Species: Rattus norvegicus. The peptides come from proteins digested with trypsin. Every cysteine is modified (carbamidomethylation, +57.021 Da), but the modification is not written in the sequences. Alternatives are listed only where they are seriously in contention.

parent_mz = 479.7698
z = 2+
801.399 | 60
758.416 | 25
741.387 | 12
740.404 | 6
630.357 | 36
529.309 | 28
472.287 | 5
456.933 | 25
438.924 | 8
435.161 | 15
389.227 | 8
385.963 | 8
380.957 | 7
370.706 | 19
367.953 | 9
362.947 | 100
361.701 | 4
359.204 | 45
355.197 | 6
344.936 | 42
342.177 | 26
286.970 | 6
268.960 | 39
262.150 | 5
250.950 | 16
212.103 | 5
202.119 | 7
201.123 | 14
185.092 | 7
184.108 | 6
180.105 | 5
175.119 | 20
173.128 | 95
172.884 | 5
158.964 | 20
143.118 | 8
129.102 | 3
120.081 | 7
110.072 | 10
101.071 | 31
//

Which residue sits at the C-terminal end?
Arginine [R].

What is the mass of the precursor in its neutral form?
957.525 Da. Working: subtract the proton mass 1.00728 from the m/z, then multiply by 2.

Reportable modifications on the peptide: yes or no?
No, there is none to report.

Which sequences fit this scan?
- SLQTGIPSR	very high, 99%

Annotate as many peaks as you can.
y1 = 175.119 | y2 = 262.150 | y3 = 359.204 | y4 = 472.287 | y5 = 529.309 | y6 = 630.357 | y7 = 758.416 | b2 = 201.123 | y3-17 = 342.177 | y7-18 = 740.404 | y7-17 = 741.387 | y7-18(2+) = 370.706 | a2 = 173.128 | internal PS = 185.092 | internal GIPS = 355.197 | immonium Q = 101.071

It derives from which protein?
Ig-like domain-containing protein (ENSRNOG00000069193, A0A8I5ZN60), residues 73 to 81 (other genes whose proteins hold it: 6).

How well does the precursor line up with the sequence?
With a calculated m/z of 479.7694, the error comes to +0.7 ppm.

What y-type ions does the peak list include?
y1, y2, y3, y4, y5, y6 and y7.